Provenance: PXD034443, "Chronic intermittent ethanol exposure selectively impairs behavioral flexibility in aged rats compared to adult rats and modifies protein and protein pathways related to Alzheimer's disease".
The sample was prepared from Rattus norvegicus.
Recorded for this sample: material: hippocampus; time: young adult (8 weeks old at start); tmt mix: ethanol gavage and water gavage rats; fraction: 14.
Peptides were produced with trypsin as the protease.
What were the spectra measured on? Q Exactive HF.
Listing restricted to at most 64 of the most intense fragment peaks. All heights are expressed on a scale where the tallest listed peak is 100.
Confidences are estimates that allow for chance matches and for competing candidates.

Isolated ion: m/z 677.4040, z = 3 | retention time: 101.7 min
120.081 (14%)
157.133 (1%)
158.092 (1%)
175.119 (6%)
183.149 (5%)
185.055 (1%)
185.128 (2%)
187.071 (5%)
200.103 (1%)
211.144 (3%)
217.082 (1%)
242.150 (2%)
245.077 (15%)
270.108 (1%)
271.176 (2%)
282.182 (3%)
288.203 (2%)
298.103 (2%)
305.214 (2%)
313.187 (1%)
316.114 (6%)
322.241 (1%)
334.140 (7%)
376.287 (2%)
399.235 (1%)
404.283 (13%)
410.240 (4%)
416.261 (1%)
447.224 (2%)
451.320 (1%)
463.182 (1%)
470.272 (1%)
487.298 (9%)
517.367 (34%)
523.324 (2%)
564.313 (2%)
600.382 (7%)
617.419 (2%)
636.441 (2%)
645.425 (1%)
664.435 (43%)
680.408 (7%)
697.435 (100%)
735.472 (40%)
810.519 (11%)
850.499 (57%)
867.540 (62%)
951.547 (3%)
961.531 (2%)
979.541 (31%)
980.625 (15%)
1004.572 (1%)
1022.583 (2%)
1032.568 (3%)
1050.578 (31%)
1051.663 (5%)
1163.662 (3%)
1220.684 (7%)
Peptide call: (tmtpro)-VLFADEALGLPLAQLR, probability 0.99
Intensity explained: 98%; Backbone bonds with an ion: 15 of 15; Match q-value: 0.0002; From protein: Protein phosphatase 1, regulatory subunit 3F (Ppp1r3f, A0A8I6AHW4); Organism: Rattus norvegicus; Neutral mass: 2029.190 Da; Residues whose order the peaks leave open: none
Peak identities: 175.119 y1, 288.203 y2, 416.261 y3, 487.298 y4, 600.382 y5, 697.435 y6, 810.519 y7, 867.540 y8, 980.625 y9, 1051.663 y10, 404.283 b1, 517.367 b2, 664.435 b3, 735.472 b4, 850.499 b5, 979.541 b6, 1050.578 b7, 1163.662 b8, 1220.684 b9, 158.092 y1-NH3, 271.176 y2-NH3, 399.235 y3-NH3, 470.272 y4-NH3, 680.408 y6-NH3, 961.531 b6-H2O, 1032.568 b7-H2O, 376.287 a1, 636.441 a3, 951.547 a6, 1022.583 a7, 157.133 internal AL-CO, 183.149 internal LP-CO, 185.128 internal AL, 187.071 internal AD, 200.103 internal AQ, 211.144 internal LP, 217.082 internal DE-CO, 242.150 internal QL, 245.077 internal DE, 282.182 internal PLA, 298.103 internal ADE-H2O, 313.187 internal LAQ, 316.114 internal ADE, 334.140 internal FAD, 410.240 internal PLAQ, 447.224 internal LFAD, 463.182 internal FADE, 523.324 internal PLAQL, 120.081 imm(F), 305.214 cleaved tag